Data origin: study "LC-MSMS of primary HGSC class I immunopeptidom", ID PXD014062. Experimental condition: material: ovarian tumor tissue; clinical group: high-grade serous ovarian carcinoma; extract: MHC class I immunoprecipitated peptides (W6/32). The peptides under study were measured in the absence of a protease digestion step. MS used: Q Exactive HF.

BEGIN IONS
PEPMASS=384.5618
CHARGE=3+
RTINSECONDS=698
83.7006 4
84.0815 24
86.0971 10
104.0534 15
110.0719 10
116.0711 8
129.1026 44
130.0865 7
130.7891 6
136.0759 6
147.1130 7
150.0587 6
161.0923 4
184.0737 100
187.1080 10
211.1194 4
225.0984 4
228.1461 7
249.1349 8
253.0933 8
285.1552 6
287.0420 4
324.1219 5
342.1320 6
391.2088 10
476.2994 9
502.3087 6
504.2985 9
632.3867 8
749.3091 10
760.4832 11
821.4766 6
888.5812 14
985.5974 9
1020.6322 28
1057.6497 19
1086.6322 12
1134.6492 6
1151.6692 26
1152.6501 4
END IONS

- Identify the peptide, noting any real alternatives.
  - ARYLKKKNM [0.99]

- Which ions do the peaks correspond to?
  immonium K-NH3 84.08 | immonium L/I 86.10 | immonium M 104.05 | immonium Y 136.08 | y1+ 150.06 | b2-NH3+ 211.12 | b2+ 228.15 | b3+ 391.21 | a4+ 476.30 | b4+ 504.30 | b5+ 632.39 | b6+ 760.48 | b7+ 888.58 | b8-NH3+ 985.60 | precursor+ 1151.67

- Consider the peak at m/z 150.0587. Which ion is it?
  For m/z 150.0587, the assignment is y1+: the last residue (M), charge 1+.